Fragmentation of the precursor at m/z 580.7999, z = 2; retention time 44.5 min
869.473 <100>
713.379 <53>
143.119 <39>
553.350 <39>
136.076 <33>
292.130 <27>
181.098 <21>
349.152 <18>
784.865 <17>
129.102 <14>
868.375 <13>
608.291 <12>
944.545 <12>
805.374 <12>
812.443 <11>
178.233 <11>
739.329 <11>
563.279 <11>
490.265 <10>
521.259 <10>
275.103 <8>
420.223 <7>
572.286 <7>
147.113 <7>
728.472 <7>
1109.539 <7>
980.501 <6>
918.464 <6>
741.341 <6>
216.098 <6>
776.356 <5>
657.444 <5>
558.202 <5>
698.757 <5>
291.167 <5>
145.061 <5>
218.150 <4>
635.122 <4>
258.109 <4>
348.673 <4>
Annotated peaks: {"553.350": "y_5+", "713.379": "y_6+ +C[Carbamidomethyl]", "812.443": "y_7+ +V", "869.473": "y_8+ +G", "292.130": "b_2+ +YQ", "349.152": "b_3+ +G", "980.501": "y_9-NH3+", "275.103": "b_2-NH3+", "572.286": "precursor-NH3++", "136.076": "imm. Y"}
Peptide call: YQGVC[Carbamidomethyl]PPLAR 0.90
Chemical formula: C51H81N15O14S | Calculated mass: 1159.5808 Da | Mass error: +3.8 ppm | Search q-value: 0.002 | Neutral mass: 1159.585 Da

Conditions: The proteins had been digested by trypsin. MS instrument: Orbitrap Fusion Lumos | fragmentation: HCD.